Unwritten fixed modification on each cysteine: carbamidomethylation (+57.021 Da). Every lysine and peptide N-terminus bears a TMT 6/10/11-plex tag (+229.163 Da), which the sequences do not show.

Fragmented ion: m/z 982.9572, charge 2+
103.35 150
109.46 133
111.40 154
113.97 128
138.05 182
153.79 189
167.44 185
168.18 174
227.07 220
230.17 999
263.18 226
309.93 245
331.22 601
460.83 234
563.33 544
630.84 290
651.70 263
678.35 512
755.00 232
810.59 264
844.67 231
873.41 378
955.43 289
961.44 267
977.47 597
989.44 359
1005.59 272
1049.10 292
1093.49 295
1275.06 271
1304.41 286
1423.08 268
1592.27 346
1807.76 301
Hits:
- TYTYDDSPDDFQLR - 0.90
Calculated monoisotopic mass: 1963.9002 Da
Mass error: -0.2 ppm
Intensity explained: 35%
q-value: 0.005
Protein: Glucosylceramidase (GBA, A0ABI7WYW2)
Position in protein: 122-135
Protein's organism: Felis catus
Residues whose order the peaks leave open: Y2-D5, S7-D9, F11-R14
Labelled peaks: intact tag 230.17; b1 331.22; y4 563.33; y5 678.35; b5 873.41; y8 977.47

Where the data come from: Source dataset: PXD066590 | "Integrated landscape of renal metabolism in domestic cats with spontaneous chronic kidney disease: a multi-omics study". This sample is of Felis catus origin. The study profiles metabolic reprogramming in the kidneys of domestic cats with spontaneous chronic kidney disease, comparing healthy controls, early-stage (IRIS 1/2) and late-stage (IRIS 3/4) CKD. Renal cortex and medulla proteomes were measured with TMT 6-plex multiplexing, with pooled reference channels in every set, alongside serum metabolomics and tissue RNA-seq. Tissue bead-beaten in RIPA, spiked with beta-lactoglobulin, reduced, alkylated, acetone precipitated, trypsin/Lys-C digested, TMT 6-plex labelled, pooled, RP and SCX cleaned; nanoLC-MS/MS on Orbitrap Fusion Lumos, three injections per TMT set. Sample conditions: material: kidney cortex. Peptides were produced with trypsin as the protease. The experiment used Orbitrap Fusion Lumos as its mass spectrometer.